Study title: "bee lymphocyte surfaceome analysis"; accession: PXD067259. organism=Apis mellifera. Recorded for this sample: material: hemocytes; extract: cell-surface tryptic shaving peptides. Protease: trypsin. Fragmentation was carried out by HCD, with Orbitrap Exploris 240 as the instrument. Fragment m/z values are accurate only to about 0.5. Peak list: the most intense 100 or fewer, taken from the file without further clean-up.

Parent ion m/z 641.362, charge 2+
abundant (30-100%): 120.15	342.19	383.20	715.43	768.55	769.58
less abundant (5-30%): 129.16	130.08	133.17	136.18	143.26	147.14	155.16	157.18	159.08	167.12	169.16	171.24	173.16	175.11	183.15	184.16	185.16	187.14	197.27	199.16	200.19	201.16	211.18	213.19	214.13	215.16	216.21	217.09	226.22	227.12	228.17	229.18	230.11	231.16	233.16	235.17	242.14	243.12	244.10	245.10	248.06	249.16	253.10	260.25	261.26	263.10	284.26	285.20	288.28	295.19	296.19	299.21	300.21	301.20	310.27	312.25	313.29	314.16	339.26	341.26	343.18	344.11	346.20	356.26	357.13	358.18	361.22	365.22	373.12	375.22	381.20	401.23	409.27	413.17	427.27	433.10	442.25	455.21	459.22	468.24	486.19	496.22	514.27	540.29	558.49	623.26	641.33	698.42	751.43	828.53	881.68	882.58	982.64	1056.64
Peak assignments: 157.18 a2 or y1-H2O, 167.12 b2-H2O, 175.11 y1, 185.16 b2, 288.28 y2, 300.21 b3, 383.20 b4-H2O, 401.23 b4, 442.25 y4-NH3, 459.22 y4, 496.22 b5-H2O, 514.27 b5, 540.29 y5-H2O or y10-H2O++, 558.49 y5, 768.55 y7, 769.58 y7 isotope, 881.68 y8, 882.58 y8 isotope, 982.64 y9
Peptide: SPDTLPIVNGIR (firm)
Calculated monoisotopic mass: 1280.7089 Da; Cleavages seen: 8 of 11; Observed mass: 1280.709 Da; Order not shown by the fragments: S1-P2, P6-I7, N9-G10